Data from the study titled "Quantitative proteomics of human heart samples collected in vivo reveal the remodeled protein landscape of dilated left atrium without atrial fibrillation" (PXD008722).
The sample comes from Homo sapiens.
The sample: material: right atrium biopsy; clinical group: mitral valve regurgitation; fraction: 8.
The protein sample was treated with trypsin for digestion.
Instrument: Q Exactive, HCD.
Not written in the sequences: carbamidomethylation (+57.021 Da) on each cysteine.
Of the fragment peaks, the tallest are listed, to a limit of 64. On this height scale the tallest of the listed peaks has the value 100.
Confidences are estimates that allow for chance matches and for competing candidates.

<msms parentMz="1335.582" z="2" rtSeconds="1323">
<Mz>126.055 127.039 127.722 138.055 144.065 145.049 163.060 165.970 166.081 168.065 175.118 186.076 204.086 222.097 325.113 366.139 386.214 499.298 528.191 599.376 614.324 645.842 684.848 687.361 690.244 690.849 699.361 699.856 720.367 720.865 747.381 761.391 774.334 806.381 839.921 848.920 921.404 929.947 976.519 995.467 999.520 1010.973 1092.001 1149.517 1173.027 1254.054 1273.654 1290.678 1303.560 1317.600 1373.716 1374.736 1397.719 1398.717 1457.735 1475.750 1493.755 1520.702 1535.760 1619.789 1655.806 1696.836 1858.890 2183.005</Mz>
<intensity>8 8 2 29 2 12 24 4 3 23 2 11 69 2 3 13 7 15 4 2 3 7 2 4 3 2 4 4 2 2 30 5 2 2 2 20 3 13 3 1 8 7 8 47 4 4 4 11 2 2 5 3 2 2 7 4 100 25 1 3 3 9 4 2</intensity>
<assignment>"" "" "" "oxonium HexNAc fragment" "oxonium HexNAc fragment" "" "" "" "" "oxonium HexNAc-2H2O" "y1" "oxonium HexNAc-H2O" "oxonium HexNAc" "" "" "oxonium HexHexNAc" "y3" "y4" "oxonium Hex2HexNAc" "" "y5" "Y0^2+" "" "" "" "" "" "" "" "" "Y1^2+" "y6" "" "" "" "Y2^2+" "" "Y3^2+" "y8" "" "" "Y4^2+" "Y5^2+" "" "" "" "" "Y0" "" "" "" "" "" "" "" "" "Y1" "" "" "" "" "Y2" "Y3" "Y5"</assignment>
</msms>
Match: TN(+1378.48)VSKFDLPNR selected as M+1
Assignment confidence: fairly high, 90%
Elemental formula: C108H177N19O58
Monoisotopic mass: 2668.1485 Da
Matched intensity: 64%
Backbone bonds with an ion: 6 of 10
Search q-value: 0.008
Protein match: Sarcalumenin (SRL, Q86TD4)
Protein positions: 388-398
Organism: Homo sapiens
Precursor neutral mass: 2669.149 Da (M+1 peak)
Order not shown by the fragments: T1-V3, S4-K5, P9-N10